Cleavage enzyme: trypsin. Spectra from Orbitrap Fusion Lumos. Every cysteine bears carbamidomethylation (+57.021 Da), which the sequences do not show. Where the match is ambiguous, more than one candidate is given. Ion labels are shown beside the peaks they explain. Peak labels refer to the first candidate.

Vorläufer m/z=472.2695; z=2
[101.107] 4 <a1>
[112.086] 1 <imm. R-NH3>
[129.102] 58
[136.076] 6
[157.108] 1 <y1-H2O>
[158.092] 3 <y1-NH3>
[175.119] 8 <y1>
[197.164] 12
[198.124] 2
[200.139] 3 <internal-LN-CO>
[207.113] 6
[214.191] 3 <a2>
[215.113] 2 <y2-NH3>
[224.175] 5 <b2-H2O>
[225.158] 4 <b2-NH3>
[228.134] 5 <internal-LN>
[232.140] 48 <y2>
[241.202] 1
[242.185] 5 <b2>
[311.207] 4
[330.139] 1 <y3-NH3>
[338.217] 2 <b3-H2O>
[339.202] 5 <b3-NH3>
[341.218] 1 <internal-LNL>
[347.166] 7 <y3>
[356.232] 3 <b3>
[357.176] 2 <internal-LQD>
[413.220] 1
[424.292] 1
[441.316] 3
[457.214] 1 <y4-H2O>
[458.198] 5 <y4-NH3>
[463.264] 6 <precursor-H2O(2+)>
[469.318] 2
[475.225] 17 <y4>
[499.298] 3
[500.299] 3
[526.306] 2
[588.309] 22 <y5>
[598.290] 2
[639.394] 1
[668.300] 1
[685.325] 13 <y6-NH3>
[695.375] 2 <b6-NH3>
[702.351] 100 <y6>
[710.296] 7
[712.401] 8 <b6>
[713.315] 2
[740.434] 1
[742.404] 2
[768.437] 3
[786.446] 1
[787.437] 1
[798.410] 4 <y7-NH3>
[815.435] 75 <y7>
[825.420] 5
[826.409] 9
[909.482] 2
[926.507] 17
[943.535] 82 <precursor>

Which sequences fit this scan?
KLNLQDGR
Confidence: 99%
Other possibilities: -

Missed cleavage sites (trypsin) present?
After K1; 1 in total.

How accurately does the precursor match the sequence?
Using the theoretical m/z of 472.2696, one obtains an error of -0.2 ppm.

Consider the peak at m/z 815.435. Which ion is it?
The identity of the m/z 815.435 peak is y7: the last 7 residues (LNLQDGR), charge 1+.